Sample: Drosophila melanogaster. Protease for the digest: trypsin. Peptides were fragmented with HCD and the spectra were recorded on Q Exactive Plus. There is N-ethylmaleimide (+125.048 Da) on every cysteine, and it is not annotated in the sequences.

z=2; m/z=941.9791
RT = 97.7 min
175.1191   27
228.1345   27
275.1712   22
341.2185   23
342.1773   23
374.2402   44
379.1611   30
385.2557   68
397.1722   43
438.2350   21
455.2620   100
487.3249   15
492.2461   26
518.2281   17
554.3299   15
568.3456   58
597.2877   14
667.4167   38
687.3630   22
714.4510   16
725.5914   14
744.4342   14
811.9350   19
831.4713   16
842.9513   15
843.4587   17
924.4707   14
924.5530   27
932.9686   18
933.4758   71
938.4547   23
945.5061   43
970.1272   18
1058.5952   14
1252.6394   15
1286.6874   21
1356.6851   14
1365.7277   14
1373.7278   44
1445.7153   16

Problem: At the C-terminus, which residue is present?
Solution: Residue: arginine (R).

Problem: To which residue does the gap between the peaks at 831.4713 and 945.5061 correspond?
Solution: The residue matching the gap of 114.0348 is asparagine (N), residue mass 114.0429.

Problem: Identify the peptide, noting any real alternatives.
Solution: [-17.0265]-QSPTLSNNLNSGSSKPLR
Probability: 0.90
Not ruled out: none

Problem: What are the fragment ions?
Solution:
175.1191 → y1
228.1345 → int NL
342.1773 → int NNL
379.1611 → b4-H2O
385.2557 → y3
397.1722 → b4
492.2461 → b5-H2O
597.2877 → b6
687.3630 → y13++
744.4342 → y7
831.4713 → y8
842.9513 → y16++
843.4587 → y16++ isotope
932.9686 → precursor-H2O++
933.4758 → precursor-NH3++
938.4547 → b9
945.5061 → y9
1058.5952 → y10
1286.6874 → y12
1356.6851 → y13-NH3
1373.7278 → y13

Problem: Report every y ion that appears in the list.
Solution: y1, y3, y7, y8, y9, y10, y12, y13 and y16.

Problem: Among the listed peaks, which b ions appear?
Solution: b4, b6 and b9.

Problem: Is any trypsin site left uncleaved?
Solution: Zero.

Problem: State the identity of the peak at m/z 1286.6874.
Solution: m/z: 1286.6874 | Ion: y12 | Description: the last 12 residues (NNLNSGSSKPLR), charge 1+